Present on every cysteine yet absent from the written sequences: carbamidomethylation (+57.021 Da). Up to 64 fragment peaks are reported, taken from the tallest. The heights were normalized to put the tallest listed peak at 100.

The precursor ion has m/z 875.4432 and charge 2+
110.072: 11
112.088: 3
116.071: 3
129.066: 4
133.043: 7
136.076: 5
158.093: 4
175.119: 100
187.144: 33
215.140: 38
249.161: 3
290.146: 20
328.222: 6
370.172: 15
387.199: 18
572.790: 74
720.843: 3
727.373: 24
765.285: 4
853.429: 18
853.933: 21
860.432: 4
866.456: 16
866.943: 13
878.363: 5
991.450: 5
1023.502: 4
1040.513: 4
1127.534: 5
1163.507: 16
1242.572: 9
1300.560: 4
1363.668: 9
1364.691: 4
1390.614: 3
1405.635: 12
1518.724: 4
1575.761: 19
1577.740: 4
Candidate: TLIYDSSSRPSGVPDR
Est. probability: 90%
PTMs: none; Elemental formula: C74H120N22O27; Intensity explained: 76%; Bond coverage: 7 of 15; Residues the ladder does not order: T1-L2, Y4-D5, S6-R9, P10-V13
Fragment annotation: 175.119 -> y1, 572.790 -> y11^2, 215.140 -> b2, 187.144 -> a2, 727.373 -> y7, 290.146 -> y2, 1575.761 -> b15, 387.199 -> y3, 866.456 -> y8-17, 370.172 -> y3-17, 1405.635 -> y13-17, 1242.572 -> y12-17, 1363.668 -> b13, 328.222 -> b3, 136.076 -> Imm-Y, 1127.534 -> y11-17, 1518.724 -> y14-17, 1023.502 -> b9, 1040.513 -> y10-17, 158.093 -> y1-17, 112.088 -> Imm-R-17

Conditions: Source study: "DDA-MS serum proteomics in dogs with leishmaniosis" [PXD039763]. The sample originates from Canis lupus familiaris. Serum from healthy and Leishmania-infected dogs was pooled and processed by enrichment and fractionation to build a DDA spectral library for later SWATH-MS. Proteins were cut into peptides with trypsin. Spectra from Q Exactive.